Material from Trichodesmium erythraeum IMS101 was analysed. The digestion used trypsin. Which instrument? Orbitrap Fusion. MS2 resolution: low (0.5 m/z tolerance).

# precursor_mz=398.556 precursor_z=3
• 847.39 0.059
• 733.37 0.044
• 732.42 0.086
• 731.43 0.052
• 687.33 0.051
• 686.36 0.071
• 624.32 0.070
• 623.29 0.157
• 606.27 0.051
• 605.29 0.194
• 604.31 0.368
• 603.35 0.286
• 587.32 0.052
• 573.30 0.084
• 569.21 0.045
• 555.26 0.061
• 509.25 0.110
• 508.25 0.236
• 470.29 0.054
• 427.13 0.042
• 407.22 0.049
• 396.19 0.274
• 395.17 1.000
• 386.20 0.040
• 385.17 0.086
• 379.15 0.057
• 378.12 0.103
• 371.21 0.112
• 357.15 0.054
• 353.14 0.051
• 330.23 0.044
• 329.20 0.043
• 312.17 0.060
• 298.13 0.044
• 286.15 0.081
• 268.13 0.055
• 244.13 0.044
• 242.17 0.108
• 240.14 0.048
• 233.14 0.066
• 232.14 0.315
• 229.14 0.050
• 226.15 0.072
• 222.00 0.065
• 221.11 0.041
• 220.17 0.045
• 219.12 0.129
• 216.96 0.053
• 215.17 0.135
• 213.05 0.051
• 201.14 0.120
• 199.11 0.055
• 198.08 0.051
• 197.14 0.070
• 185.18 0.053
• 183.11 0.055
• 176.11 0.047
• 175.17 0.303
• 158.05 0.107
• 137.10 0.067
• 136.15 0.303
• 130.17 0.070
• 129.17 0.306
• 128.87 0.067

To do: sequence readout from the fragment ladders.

The neutral mass of the precursor (m/z 398.556, 3+) is 1192.646 Da.

We read the y series from the C-terminus, starting from water plus a proton (19.018):
y1 175.17: +156.15 = R
y2 232.14: +56.97 = G
y3 395.17: +163.03 = Y
y4 508.25: +113.08 = L/I
y5 623.29: +115.04 = D
From the final y ion to the full peptide (MH+): 570.36 = a gap, not read here

b ions read from the N-terminal end; the starting point is a proton (1.007):
b2 242.17: +241.16 = a gap that fits K/Q + L/I (order open)
b3 371.21: +129.04 = E
b4 470.29: +99.08 = V
b6 686.36: +216.07 = a gap that fits D + T, or E + S (order open)

The complement of y 623.29 lies 101.08 from b 470.29: T

Sequence with mass gaps: [gap 241.16]EVTDLYGR. Each L may be isoleucine.

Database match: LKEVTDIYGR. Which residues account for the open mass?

The gap of 241.16 is LK, calculated 241.179.
The peptide's calculated mass is 1192.645 Da.

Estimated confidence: 99%
Assigned peaks: 395.17 y(3); 232.14 y(2); 175.17 y(1); 136.15 imm. Y; 396.19 y(3) M+1; 508.25 y(4); 623.29 y(5); 215.17 y(2)-NH3; 371.21 b(3); 509.25 y(4) M+1; 242.17 b(2); 158.05 y(1)-NH3; 378.12 y(3)-NH3; 286.15 b(5) 2+; 686.36 b(6); 624.32 y(5) M+1; 312.17 y(5) 2+; 470.29 b(4)